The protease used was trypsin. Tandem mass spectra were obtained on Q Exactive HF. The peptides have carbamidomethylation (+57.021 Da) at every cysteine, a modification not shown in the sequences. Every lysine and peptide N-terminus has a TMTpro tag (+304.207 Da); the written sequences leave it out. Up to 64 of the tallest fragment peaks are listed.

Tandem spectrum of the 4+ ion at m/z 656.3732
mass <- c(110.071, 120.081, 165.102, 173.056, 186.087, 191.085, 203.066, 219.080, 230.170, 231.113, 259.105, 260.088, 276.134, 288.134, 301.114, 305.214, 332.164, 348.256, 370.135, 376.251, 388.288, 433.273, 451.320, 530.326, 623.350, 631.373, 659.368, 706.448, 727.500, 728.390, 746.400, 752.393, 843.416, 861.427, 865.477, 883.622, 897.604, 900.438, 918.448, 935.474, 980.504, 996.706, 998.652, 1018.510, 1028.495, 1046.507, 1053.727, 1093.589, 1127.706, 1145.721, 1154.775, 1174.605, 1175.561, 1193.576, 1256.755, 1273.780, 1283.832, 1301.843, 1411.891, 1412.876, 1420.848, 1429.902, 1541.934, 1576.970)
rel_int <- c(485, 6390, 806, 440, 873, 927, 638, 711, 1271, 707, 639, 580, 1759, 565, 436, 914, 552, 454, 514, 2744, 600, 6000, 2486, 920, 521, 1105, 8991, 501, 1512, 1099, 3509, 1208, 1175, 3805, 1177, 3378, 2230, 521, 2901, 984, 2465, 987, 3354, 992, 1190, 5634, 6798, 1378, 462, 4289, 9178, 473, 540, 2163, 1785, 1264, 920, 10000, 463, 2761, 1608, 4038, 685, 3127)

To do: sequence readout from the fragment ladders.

The precursor sits at m/z 656.3732 with charge 4+, so the neutral mass is 2621.464 Da.

y series read C-terminus first; origin at water plus a proton (19.018):
y1 451.320: +432.302 = K(+304.21)
y2 883.622: +432.302 = K(+304.21)
y3 996.706: +113.084 = L/I
y4 1053.727: +57.021 = G
y5 1154.775: +101.048 = T
y6 1301.843: +147.068 = F
y7 1429.902: +128.059 = Q
y8 1576.970: +147.068 = F
The gap from the last y ion to the whole peptide (MH+) is 1045.50, which corresponds to residues not identified by this step

b ions: N-terminus first, starting mass one proton (1.007):
b1 376.251: +375.244 = A with the terminal +304.21
b2 433.273: +57.022 = G
b3 530.326: +97.053 = P
b4 659.368: +129.042 = E
b5 746.400: +87.032 = S
b6 861.427: +115.027 = D
b7 918.448: +57.021 = G
b8 1046.507: +128.059 = Q
b9 1193.576: +147.069 = F

The sequence assigned to this spectrum is AGPESDGQFQFTGIKK, and its computed mass is 2621.463 Da. The masses do not tell L from I, so that choice is not read from the ladders.

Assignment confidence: 0.99
Fragment assignments:
* 120.08 = Imm-F
* 173.06 = int DG
* 186.09 = int GQ
* 203.07 = int SD
* 260.09 = int SDG
* 276.13 = int QF
* 301.11 = int DGQ
* 305.21 = whole tag
* 348.26 = a1+
* 376.25 = b1+
* 433.27 = b2+
* 451.32 = y1+
* 530.33 = b3+
* 631.37 = a4+
* 659.37 = b4+
* 706.45 = y7-H2O++
* 728.39 = b5-H2O+
* 746.40 = b5+
* 843.42 = b6-H2O+
* 861.43 = b6+
* 883.62 = y2+
* 900.44 = b7-H2O+
* 918.45 = b7+
* 996.71 = y3+
* 1018.51 = a8+
* 1028.50 = b8-H2O+
* 1046.51 = b8+
* 1053.73 = y4+
* 1154.78 = y5+
* 1175.56 = b9-H2O+
* 1193.58 = b9+
* 1283.83 = y6-H2O+
* 1301.84 = y6+
* 1411.89 = y7-H2O+
* 1412.88 = y7-NH3+
* 1429.90 = y7+
* 1576.97 = y8+